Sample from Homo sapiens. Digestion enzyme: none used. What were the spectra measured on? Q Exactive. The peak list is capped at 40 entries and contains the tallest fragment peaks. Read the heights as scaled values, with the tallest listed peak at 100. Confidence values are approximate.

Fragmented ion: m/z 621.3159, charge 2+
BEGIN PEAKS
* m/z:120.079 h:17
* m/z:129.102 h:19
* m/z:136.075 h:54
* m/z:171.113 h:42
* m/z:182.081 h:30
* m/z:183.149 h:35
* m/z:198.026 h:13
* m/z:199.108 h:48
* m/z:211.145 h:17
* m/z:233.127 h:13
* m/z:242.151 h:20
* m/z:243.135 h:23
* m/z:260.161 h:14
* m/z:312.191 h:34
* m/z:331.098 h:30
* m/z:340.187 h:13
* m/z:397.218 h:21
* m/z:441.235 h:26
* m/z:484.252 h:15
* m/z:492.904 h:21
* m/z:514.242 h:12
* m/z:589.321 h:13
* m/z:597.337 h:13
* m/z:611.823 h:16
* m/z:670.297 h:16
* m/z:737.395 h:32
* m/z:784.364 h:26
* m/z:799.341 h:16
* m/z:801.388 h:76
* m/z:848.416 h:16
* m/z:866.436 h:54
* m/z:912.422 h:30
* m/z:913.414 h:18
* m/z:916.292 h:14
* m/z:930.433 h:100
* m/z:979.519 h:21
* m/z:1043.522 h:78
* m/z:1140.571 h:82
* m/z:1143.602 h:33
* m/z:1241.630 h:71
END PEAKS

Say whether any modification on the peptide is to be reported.
Yes, the peptide bears oxidation on M6.

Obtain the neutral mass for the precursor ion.
Applying (m/z − 1.00728) × 2 yields 1240.617 Da.

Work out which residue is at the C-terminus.
Residue: leucine or isoleucine (L/I).

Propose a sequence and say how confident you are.
TPIEGM(+15.99)LSHQL
Match confidence: 0.99

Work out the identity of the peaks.
a(2) at 171.113, internal-PI-CO at 183.149, b(2) at 199.108, internal-PI at 211.145, y(2)-H2O at 242.151, y(2)-NH3 at 243.135, y(2) at 260.161, b(3) at 312.191, internal-PIE at 340.187, y(3) at 397.218, b(4) at 441.235, y(4) at 484.252, y(5) at 597.337, y(7)-CH4SO at 737.395, y(7)-NH3 at 784.364, y(7) at 801.388, y(8)-CH4SO at 866.436, y(8)-H2O at 912.422, y(8)-NH3 at 913.414, y(8) at 930.433, y(9)-CH4SO at 979.519, y(9) at 1043.522, y(10) at 1140.571

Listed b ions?
b2, b3 and b4.

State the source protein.
Proliferation-associated protein 2G4 (PA2G4, Q9UQ80), residues 180 to 190.